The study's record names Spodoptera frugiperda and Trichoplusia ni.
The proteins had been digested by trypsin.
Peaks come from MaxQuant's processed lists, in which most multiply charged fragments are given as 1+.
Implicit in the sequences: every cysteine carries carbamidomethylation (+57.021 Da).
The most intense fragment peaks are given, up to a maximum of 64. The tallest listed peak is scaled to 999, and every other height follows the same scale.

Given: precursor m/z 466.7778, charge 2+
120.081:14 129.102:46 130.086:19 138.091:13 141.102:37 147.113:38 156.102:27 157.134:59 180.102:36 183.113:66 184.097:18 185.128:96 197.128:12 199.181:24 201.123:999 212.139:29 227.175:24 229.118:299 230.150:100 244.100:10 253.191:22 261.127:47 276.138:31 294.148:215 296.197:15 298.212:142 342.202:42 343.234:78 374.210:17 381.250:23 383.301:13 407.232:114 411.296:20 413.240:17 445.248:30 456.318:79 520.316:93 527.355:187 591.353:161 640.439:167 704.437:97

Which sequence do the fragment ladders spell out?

The 2+ precursor at m/z 466.7778 corresponds to a neutral mass of 931.541 Da.

From the C-terminus, the y series, with water plus one proton (19.018) as its origin:
y1 147.113: +128.095 = K
y2 294.148: +147.035 = M(+15.99)
y3 407.232: +113.084 = L/I
y4 520.316: +113.084 = L/I
y5 591.353: +71.037 = A
y6 704.437: +113.084 = L/I
The last y ion falls 228.11 short of MH+, which corresponds to maybe D + L/I, or E + V, or M + P; order not shown

b series read N-terminus first; origin at a proton (1.007):
b2 229.118: +228.111 = maybe D + L/I, or E + V, or M + P; order not shown
b3 342.202: +113.084 = L/I
b4 413.240: +71.038 = A

Reading, N- to C-terminus: [228.111 Da]LALLM[+15.9949]K (unresolved stretches are given as masses). L is written for L/I.

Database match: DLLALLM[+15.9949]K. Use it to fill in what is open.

228.111 Da is DL, whose residues add up to 228.111.
Peptide mass: 931.541 Da (calculated).

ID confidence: almost certain, 99%
Fragment ions:
y1-H2O+	129.102
y1-NH3+	130.086
y1+	147.113
int LA-CO	157.134
int LA	185.128
int LL-CO	199.181
a2+	201.123
int LL	227.175
b2+	229.118
y2-CH4SO+	230.150
int LM[+15.9949]	261.127
y2-H2O+	276.138
y2+	294.148
int LLA	298.212
b3+	342.202
y3-CH4SO+	343.234
int LLM[+15.9949]	374.210
y3+	407.232
int LLAL	411.296
b4+	413.240
int ALLM[+15.9949]	445.248
y4-CH4SO+	456.318
y4+	520.316
y5-CH4SO+	527.355
y5+	591.353
y6-CH4SO+	640.439
y6+	704.437